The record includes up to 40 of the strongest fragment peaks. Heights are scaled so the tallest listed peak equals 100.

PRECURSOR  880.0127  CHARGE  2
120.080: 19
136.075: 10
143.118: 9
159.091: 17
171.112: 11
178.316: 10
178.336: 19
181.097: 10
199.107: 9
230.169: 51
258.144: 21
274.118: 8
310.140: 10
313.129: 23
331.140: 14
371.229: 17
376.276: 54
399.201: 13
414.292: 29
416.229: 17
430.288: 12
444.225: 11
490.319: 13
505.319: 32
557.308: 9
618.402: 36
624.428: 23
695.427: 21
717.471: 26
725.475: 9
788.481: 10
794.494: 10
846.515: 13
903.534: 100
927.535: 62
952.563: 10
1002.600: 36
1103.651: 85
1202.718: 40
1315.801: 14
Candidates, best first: {"WSGLLVTVGEVLEK(+229.16)": "99%"}
Mods: a TMT 6/10/11-plex tag on K14
Elemental formula: C79[13C]4H136N17[15N]O23
Calculated monoisotopic mass: 1758.0130 Da
Mass error: -1.2 ppm
Matched intensity: 68%
Backbone bonds with an ion: 12 of 13
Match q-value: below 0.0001
Order taken from the database: W1-S2
Identified fragments: y1 at 376.276 | y2 at 505.319 | y3 at 618.402 | y4 at 717.471 | y5 at 846.515 | y6 at 903.534 | y7 at 1002.600 | y8 at 1103.651 | y9 at 1202.718 | y10 at 1315.801 | b2 at 274.118 | b3 at 331.140 | b4 at 444.225 | b5 at 557.308 | b3-H2O at 313.129 | a4 at 416.229 | int GL-CO at 143.118 | int GL at 171.112 | int SGL at 258.144 | int SGLL at 371.229 | imm. W at 159.091 | cleaved tag at 230.169

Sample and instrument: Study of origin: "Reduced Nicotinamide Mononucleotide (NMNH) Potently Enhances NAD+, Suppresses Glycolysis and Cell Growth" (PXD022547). The sample originates from Homo sapiens. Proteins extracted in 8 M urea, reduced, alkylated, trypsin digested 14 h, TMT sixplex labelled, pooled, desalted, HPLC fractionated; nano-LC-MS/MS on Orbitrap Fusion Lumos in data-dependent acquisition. Proteolysis was carried out with trypsin. The measurements used Orbitrap Fusion Lumos as the mass spectrometer and HCD for fragmentation.